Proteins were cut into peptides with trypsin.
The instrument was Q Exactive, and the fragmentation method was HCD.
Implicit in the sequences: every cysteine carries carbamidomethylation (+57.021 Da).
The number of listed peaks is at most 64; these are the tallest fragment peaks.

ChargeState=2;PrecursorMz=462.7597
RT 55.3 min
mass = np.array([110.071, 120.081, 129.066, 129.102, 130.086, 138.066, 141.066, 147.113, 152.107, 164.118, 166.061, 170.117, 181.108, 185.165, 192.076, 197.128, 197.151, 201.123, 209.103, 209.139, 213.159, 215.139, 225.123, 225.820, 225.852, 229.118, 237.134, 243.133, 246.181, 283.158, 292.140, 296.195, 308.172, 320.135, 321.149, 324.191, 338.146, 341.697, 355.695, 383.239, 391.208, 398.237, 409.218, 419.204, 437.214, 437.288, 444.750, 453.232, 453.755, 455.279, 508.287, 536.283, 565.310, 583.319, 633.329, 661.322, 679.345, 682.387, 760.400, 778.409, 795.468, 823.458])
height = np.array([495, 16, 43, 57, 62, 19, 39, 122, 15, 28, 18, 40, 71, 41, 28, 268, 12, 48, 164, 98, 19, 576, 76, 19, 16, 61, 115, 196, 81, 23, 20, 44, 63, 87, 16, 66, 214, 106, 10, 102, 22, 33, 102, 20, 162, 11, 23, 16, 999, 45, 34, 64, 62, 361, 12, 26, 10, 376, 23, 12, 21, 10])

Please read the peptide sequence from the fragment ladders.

Precursor at m/z 462.7597 and 2+, hence neutral mass 923.505 Da.

y fragments, read from the C-terminus, starting with one water and one proton (19.018):
y1 147.113: +128.095 = K
y2 246.181: +99.068 = V
y3 383.239: +137.058 = H
y5 583.319: +200.080 = a gap consistent with A + E
y6 682.387: +99.068 = V
y7 795.468: +113.081 = L/I
Gap between the last y ion and the whole peptide (MH+): 129.04 = E

b-ion series, N-terminus onward, starting at 1.007 (a proton):
b2 243.133: +242.126 = a gap consistent with E + L/I, or K + N
b(n) 679.345: +436.212 = a gap that this step does not resolve
b(n) 778.409: +99.064 = V
Difference between MH+ less water and the last b ion: 128.09 = K

The steps fix ELV[200.080]HVK, where a mass stands for residues that they leave open. Mass does not tell L from I, so L stands for either.

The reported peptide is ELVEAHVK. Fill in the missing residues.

- EA: calculated 200.080, observed 200.080
Calculated mass 923.508 Da; observed 923.505 Da.

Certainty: 99%
Identified fragments:
ion	m/z
precursor-H2O++	453.76
a2+	215.14
imm(H)	110.07
y6+	682.39
y5+	583.32
int(EAH)	338.15
b2+	243.13
int(AH)	209.10
int(VEAH)	437.21
y1+	147.11
int(HV)	237.13
y6++	341.70
y3+	383.24
int(HV-CO)	209.14
int(EAH-H2O)	320.14
y2+	246.18
b2-H2O+	225.12
int(AH-CO)	181.11
b3-H2O+	324.19
int(AHV)	308.17
y5-H2O+	565.31
y1-NH3+	130.09
int(VE)	229.12
y1-H2O+	129.10
int(VE-CO)	201.12
int(LV-CO)	185.17
y7++	398.24
b7-H2O+	760.40
y5-H2O++	283.16
y7+	795.47
int(LV)	213.16
b4-H2O+	453.23
b7+	778.41
b6+	679.35